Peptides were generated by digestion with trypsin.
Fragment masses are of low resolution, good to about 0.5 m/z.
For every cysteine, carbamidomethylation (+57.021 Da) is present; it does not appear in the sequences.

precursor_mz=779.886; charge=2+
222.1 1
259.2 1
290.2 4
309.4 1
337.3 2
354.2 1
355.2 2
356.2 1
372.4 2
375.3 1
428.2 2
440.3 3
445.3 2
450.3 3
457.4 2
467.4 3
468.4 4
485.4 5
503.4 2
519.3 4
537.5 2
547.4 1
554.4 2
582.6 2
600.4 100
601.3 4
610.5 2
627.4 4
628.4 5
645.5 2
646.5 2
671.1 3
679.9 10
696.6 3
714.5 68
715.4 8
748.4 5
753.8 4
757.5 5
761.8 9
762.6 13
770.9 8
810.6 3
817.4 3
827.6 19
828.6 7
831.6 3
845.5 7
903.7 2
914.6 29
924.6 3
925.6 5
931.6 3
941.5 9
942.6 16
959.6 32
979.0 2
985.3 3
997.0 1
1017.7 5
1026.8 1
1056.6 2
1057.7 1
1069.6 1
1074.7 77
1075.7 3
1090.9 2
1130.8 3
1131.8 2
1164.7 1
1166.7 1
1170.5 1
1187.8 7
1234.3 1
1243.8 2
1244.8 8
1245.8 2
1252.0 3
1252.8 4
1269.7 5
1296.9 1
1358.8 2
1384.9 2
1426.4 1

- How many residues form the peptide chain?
  Residue count: 14.

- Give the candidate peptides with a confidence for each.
  LSNGICSLNPNVDR, 99%

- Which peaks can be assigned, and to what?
  y2 = 290.2; y5 = 600.4; y6 = 714.5; y7 = 827.6; y8 = 914.6; y9 = 1074.7; y10 = 1187.8; y11 = 1244.8; y12^2 = 679.9; b6 = 645.5; b8 = 845.5; b9 = 959.6; b12 = 1269.7; b13 = 1384.9; y7-17 = 810.6; b4-17 = 355.2; b5-18 = 467.4; b5-17 = 468.4; b6-18 = 627.4; b6-17 = 628.4; b9-18 = 941.5; b9-17 = 942.6; b12-17 = 1252.8; a5 = 457.4; a9 = 931.6; y5+i = 601.3; y9+i = 1075.7; y11+i = 1245.8